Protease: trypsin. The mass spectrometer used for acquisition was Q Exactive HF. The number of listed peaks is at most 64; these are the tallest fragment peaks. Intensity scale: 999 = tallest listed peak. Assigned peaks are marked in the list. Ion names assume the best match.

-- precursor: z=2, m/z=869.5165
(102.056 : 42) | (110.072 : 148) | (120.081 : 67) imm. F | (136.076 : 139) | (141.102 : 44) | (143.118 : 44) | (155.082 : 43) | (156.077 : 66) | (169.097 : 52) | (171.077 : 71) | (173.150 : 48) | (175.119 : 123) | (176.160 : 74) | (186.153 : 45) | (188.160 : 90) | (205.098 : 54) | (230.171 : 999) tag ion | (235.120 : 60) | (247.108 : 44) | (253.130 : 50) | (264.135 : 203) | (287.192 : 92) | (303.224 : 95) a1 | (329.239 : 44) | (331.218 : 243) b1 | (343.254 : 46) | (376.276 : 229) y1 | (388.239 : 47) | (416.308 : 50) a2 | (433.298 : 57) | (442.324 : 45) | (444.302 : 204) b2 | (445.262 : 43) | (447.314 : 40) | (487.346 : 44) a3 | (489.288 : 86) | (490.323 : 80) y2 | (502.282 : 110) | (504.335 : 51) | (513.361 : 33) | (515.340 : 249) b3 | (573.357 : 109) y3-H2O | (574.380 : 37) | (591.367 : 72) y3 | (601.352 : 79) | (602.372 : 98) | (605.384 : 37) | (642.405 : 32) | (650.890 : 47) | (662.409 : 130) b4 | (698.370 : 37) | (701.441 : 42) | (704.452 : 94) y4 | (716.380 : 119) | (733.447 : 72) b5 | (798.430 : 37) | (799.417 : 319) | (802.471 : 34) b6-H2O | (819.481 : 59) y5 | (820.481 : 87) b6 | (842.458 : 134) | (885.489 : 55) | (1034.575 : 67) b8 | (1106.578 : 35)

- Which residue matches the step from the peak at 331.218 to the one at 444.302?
  Between the peaks lies a gap of 113.084, matching leucine or isoleucine (L/I), for which the residue mass is 113.084.

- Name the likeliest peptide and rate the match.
  * [+229.1629]-TLAFASVDLTNK[+229.1629] 99%

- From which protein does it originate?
  Acyl-coenzyme A thioesterase 13 (Acot13, Q9CQR4), residues 112 to 123.

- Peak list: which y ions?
  y1, y2, y3, y4 and y5.

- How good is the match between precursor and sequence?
  theoretical_mz=869.5112; error=+6.1 ppm.